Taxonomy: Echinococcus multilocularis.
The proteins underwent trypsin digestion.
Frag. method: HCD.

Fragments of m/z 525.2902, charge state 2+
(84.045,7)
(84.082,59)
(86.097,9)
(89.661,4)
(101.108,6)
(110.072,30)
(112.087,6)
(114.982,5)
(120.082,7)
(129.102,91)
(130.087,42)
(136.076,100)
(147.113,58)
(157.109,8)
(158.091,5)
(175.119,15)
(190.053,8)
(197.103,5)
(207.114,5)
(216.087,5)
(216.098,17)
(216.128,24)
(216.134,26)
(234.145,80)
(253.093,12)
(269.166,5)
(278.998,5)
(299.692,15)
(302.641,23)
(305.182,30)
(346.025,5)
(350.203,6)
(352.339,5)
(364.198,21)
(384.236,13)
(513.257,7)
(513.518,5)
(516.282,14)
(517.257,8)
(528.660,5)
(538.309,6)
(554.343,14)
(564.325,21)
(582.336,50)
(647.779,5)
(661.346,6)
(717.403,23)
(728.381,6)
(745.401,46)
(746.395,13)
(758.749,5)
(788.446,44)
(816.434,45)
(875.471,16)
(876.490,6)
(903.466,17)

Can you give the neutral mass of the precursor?
First m/z − 1.00728, then × 2: 1048.566 Da.

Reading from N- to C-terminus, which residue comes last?
K (lysine).

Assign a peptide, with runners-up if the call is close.
RGIGPTYASK
Posterior probability: 0.99

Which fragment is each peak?
immonium K-NH3 84.082, immonium L/I 86.097, immonium K 101.108, immonium R-NH3 112.087, y1-H2O 129.102, y1-NH3 130.087, immonium Y 136.076, y1 147.113, b2-NH3 197.103, y2-H2O 216.134, y2 234.145, y3 305.182, b7-H2O^2+ 364.198, b4 384.236, prec-H2O^2+ 516.282, a6 554.343, b6-H2O 564.325, b6 582.336, a7 717.403, b7 745.401, a8 788.446, b8 816.434, a9 875.471, b9 903.466

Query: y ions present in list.
y1, y2 and y3.

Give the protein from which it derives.
Adenylosuccinate synthetase (EmuJ_001056900, A0A068YL28), residues 124 to 133.

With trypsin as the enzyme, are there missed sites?
Missed cleavages: 1; C-terminal to R1.

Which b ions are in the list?
b4, b6, b7, b8 and b9.